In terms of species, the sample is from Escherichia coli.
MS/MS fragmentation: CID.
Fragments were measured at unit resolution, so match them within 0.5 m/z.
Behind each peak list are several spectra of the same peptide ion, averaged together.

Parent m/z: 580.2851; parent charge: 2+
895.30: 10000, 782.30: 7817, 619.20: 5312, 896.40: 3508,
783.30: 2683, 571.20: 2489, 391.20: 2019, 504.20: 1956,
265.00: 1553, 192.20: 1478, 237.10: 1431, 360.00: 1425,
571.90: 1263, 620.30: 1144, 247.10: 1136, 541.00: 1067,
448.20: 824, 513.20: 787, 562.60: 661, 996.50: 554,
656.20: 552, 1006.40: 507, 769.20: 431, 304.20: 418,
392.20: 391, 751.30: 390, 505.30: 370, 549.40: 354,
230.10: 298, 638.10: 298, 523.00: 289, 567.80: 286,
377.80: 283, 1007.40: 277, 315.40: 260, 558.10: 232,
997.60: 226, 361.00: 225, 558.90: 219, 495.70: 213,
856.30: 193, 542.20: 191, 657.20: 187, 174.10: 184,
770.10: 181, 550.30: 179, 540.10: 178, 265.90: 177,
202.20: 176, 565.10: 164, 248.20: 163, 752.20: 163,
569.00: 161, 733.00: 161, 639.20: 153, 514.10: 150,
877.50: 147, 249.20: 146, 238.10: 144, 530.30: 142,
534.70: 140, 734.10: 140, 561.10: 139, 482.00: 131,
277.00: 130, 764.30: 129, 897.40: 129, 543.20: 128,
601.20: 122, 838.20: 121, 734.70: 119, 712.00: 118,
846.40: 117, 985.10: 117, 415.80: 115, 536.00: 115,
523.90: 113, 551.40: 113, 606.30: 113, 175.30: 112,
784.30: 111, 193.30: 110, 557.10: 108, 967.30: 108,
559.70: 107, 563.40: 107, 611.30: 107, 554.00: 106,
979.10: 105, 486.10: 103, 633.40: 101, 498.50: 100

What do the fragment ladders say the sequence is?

The precursor's neutral mass is 1158.556 Da, given m/z 580.2851 and charge 2+.

Reading from the C-terminal end, the y series starts at water plus a proton (19.018):
y2 304.20: +285.18 = a gap that fits E + R, or V + W (order open)
y3 391.20: +87.00 = S
y4 504.20: +113.00 = L/I
y5 619.20: +115.00 = D
y6 782.30: +163.10 = Y
y7 895.30: +113.00 = L/I
y8 996.50: +101.20 = T
Beyond the last y ion, up to the whole peptide (MH+): 163.06 = Y

b ladder, read from the N-terminal end, beginning with a proton (1.007):
b2 265.00: +263.99 = a gap that fits T + Y (order open)
b4 541.00: +276.00 = a gap that fits E + F, or E + M(+15.99), or L/I + Y (order open)
b5 656.20: +115.20 = D
b6 769.20: +113.00 = L/I
Mass difference, last b ion to MH+ minus H2O: 372.35 = a gap consistent with W + W

So far the sequence reads YTLYDLS(285.18 Da), with masses in place of the unread parts. Leu and Ile weigh the same, so both are written L.

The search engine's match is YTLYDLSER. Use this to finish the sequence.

285.18 = ER (calculated 285.144)
Its calculated mass is 1158.556 Da, and the precursor gives 1158.556.

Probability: 0.99
Annotation:
- y7, 895.30
- y6, 782.30
- y5, 619.20
- y7 13C, 896.40
- y6 13C, 783.30
- precursor-H2O 2+, 571.20
- y3, 391.20
- y4, 504.20
- b2, 265.00
- a2, 237.10
- b3-H2O, 360.00
- y5 13C, 620.30
- b2-H2O, 247.10
- b4, 541.00
- y7 2+, 448.20
- a4, 513.20
- y8, 996.50
- b5, 656.20
- b6, 769.20
- y2, 304.20
- y3 13C, 392.20
- b6-H2O, 751.30
- y4 13C, 505.30
- b5-H2O, 638.10
- y8 13C, 997.60
- b3-H2O 13C, 361.00
- b5 13C, 657.20
- b6 13C, 770.10
- b6-H2O 13C, 752.20
- b5-H2O 13C, 639.20